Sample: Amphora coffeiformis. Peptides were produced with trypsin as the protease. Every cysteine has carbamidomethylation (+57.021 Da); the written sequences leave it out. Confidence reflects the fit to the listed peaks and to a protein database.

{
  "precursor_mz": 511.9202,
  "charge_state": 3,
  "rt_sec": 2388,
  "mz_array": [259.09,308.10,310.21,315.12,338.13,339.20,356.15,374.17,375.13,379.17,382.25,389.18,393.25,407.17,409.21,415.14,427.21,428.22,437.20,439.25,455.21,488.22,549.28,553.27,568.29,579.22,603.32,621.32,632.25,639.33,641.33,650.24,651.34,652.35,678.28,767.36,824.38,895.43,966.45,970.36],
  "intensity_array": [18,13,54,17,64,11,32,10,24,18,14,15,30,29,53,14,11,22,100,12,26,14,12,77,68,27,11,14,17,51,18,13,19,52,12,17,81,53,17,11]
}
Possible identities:
1) EEPVLAAGDVCFVK 99%
Chemical formula: C68H108N16O22S | Theoretical neutral mass: 1532.7545 Da | Precursor error: -10.2 ppm | Protein's organism: Amphora coffeiformis | Measured neutral mass: 1532.739 Da | Order taken from the database: F12-K14
Peak identities: 393.25 [y3 +FVK]; 553.27 [y4 +C]; 652.35 [y5 +V]; 767.36 [y6 +D]; 824.38 [y7 +G]; 895.43 [y8 +A]; 966.45 [y9 +A]; 259.09 [b2 +EE]; 356.15 [b3 +P]; 455.21 [b4 +V]; 568.29 [b5 +L]; 639.33 [b6 +A]; 338.13 [b3-H2O]; 437.20 [b4-H2O]; 621.32 [b6-H2O]; 427.21 [a4]; 308.10 [int. CF]; 310.21 [int. PVL]; 315.12 [int. AAGD]; 375.13 [int. DVC]; 407.17 [int. VCF]; 439.25 [int. EPVL]